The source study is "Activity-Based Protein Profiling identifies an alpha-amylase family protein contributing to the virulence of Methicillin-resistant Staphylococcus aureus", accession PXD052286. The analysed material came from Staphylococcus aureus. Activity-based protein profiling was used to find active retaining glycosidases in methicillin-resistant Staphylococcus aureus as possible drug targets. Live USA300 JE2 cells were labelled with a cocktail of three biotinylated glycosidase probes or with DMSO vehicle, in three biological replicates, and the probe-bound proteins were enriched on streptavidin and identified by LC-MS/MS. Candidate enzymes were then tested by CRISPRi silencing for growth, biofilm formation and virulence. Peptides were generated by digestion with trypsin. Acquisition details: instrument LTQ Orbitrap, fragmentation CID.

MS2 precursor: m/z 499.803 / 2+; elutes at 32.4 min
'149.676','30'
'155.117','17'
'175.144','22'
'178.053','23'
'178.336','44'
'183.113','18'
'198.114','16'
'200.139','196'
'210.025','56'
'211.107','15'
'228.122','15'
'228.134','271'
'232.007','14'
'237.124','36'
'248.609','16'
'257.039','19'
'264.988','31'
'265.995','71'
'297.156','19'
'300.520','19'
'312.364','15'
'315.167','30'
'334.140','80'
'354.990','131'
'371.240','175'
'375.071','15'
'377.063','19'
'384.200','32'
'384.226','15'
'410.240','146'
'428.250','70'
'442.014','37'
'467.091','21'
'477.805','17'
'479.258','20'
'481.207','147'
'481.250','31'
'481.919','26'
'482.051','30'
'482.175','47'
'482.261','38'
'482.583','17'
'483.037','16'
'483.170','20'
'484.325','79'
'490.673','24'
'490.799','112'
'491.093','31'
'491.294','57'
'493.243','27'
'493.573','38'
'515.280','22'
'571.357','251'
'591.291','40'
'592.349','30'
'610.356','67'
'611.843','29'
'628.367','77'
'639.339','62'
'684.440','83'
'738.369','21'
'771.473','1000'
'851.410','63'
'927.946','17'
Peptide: NISLSIPVR (prob. 99%)
Modifications: none
Calculated monoisotopic mass: 997.5920 Da
Explained intensity: 62%
Backbone bonds with an ion: 5 of 8
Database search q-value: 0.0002
Precursor neutral mass: 997.591 Da
Residues whose order the peaks leave open: N1-I2, P7-R9
Ion assignments:
| m/z | ion |
|---|---|
| 200.139 | a2 |
| 211.107 | b2-NH3 |
| 228.134 | b2 |
| 297.156 | b3-H2O |
| 315.167 | b3 |
| 371.240 | y3 |
| 410.240 | b4-H2O |
| 428.250 | b4 |
| 484.325 | y4 |
| 490.799 | p-H2O 2+ |
| 491.294 | p-NH3 2+ |
| 515.280 | b5 |
| 571.357 | y5 |
| 610.356 | b6-H2O |
| 628.367 | b6 |
| 684.440 | y6 |
| 771.473 | y7 |